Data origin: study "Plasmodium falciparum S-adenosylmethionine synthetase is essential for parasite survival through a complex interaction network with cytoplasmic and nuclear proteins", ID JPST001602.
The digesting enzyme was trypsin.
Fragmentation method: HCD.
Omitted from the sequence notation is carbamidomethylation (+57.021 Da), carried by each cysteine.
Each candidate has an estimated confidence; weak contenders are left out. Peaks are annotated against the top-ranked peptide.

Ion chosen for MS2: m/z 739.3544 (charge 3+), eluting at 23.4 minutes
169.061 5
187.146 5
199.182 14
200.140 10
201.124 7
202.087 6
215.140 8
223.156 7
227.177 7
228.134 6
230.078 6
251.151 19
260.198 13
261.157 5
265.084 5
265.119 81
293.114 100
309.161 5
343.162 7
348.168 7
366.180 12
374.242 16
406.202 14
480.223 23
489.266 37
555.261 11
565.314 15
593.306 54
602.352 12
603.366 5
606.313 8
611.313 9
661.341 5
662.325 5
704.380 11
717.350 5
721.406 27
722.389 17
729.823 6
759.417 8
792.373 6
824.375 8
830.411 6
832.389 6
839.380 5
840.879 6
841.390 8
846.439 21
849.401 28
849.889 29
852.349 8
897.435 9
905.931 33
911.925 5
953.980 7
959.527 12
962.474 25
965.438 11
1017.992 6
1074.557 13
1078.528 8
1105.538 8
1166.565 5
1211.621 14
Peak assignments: y2+ 260.198 | y6+ 759.417 | y7+ 846.439 | y8+ 959.527 | y9+ 1074.557 | y10+ 1211.621 | y10++ 606.313 | y13++ 792.373 | y14++ 849.401 | y15++ 905.931 | y16++ 962.474 | b2+ 293.114 | b3+ 406.202 | y11-H2O++ 661.341 | y14-NH3++ 840.879 | y15-NH3++ 897.435 | y16-NH3++ 953.980 | y17-H2O++ 1017.992 | a2+ 265.119 | internal II-CO 199.182 | internal IS 201.124 | internal II 227.177 | internal ND 230.078 | internal HDI 366.180
Candidates, best first:
1. YEIINDEQHDISNEQQIK (confidence 99%)
Theoretical neutral mass: 2215.0393 Da; Precursor mass error: +0.9 ppm; Intensity explained: 50%; Bond coverage: 10 of 17; Order taken from the database: Y1-E2, D6-Q8, N13-Q16, I17-K18